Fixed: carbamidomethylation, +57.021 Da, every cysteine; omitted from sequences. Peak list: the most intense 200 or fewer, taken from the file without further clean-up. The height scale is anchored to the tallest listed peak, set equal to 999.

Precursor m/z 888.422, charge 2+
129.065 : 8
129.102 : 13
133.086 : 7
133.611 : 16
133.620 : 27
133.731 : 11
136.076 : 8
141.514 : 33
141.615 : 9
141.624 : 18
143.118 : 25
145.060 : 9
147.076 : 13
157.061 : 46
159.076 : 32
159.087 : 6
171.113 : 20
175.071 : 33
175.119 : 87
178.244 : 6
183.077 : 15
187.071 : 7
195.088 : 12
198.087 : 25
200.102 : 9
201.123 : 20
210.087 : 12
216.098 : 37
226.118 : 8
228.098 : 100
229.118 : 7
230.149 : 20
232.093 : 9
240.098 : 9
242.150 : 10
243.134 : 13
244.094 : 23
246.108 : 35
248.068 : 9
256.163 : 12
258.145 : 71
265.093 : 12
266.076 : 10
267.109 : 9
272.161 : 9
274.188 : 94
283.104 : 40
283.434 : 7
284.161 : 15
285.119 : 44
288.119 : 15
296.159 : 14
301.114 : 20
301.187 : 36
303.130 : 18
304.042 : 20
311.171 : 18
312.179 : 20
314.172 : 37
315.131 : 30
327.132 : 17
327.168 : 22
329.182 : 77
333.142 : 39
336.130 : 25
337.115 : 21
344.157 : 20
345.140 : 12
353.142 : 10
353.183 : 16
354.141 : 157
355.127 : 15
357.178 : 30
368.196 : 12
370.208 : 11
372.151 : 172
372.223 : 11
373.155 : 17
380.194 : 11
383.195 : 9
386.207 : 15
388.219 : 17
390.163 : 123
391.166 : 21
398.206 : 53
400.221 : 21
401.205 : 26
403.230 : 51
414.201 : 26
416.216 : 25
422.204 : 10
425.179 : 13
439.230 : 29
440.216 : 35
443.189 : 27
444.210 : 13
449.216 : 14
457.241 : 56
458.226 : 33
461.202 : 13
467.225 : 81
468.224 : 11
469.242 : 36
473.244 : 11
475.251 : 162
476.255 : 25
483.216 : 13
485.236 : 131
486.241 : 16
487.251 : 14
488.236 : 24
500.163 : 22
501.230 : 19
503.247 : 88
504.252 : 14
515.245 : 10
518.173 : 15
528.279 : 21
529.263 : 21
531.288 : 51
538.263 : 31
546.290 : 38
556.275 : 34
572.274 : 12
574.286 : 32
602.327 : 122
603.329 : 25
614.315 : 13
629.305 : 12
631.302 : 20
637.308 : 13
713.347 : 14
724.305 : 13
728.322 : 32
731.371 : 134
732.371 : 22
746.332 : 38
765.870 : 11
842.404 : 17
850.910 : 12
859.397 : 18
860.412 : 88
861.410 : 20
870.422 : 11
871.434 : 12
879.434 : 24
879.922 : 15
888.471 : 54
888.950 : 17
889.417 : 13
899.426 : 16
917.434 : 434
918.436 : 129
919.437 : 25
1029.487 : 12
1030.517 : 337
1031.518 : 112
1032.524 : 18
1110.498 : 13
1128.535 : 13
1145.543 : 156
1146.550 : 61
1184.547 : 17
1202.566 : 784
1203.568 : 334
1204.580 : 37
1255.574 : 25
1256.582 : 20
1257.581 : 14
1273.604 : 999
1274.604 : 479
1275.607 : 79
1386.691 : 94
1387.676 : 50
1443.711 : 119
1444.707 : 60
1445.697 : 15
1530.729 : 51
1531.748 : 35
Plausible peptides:
1. SSASGIAGDLGEEAQEVR, 99%
Modified residues: none; Elemental formula: C71H118N22O31; Theoretical neutral mass: 1774.8333 Da; Share of listed intensity explained: 76%; Taxon: Mus musculus; Precursor neutral mass: 1774.829 Da
Peak labels:
| m/z | ion |
|---|---|
| 129.065 | AG internal |
| 143.118 | GI-CO internal |
| 145.060 | SG internal |
| 147.076 | a(2) |
| 157.061 | b(2)-H2O |
| 159.076 | SA internal |
| 171.113 | GI internal |
| 175.071 | b(2) |
| 175.119 | y(1) |
| 187.071 | GE internal |
| 198.087 | ASG-H2O internal |
| 200.102 | AQ internal |
| 201.123 | DL-CO internal |
| 216.098 | ASG internal |
| 228.098 | b(3)-H2O |
| 229.118 | DL internal |
| 242.150 | GIA internal |
| 244.094 | AGD internal |
| 246.108 | b(3) |
| 258.145 | SGI internal |
| 274.188 | y(2) |
| 303.130 | SASG internal |
| 315.131 | b(4)-H2O |
| 329.182 | ASGI internal |
| 333.142 | b(4) |
| 357.178 | QEV internal |
| 372.151 | b(5)-H2O |
| 373.155 | b(5)-H2O M+1 |
| 386.207 | y(3)-NH3 |
| 390.163 | b(5) |
| 391.166 | b(5) M+1 |
| 403.230 | y(3) |
| 475.251 | a(6) |
| 476.255 | a(6) M+1 |
| 485.236 | b(6)-H2O |
| 486.241 | b(6)-H2O M+1 |
| 503.247 | b(6) |
| 504.252 | b(6) M+1 |
| 531.288 | y(4) |
| 546.290 | a(7) |
| 556.275 | b(7)-H2O |
| 574.286 | b(7) |
| 602.327 | y(5) |
| 603.329 | y(5) M+1 |
| 631.302 | b(8) |
| 637.308 | y(12)++ |
| 728.322 | b(9)-H2O |
| 731.371 | y(6) |
| 732.371 | y(6) M+1 |
| 746.332 | b(9) |
| 765.870 | y(15)++ |
| 842.404 | y(7)-H2O |
| 860.412 | y(7) |
| 861.410 | y(7) M+1 |
| 899.426 | y(8)-H2O |
| 917.434 | y(8) |
| 918.436 | y(8) M+1 |
| 919.437 | y(8) M+2 |
| 1030.517 | y(9) |
| 1031.518 | y(9) M+1 |
| 1032.524 | y(9) M+2 |
| 1145.543 | y(10) |
| 1146.550 | y(10) M+1 |
| 1184.547 | y(11)-H2O |
| 1202.566 | y(11) |
| 1203.568 | y(11) M+1 |
| 1204.580 | y(11) M+2 |
| 1273.604 | y(12) |
| 1274.604 | y(12) M+1 |
| 1275.607 | y(12) M+2 |
| 1386.691 | y(13) |
| 1443.711 | y(14) |
| 1444.707 | y(14) M+1 |
| 1530.729 | y(15) |

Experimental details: organism=Mus musculus. The protease here was trypsin. Run on Q Exactive, fragmented with HCD.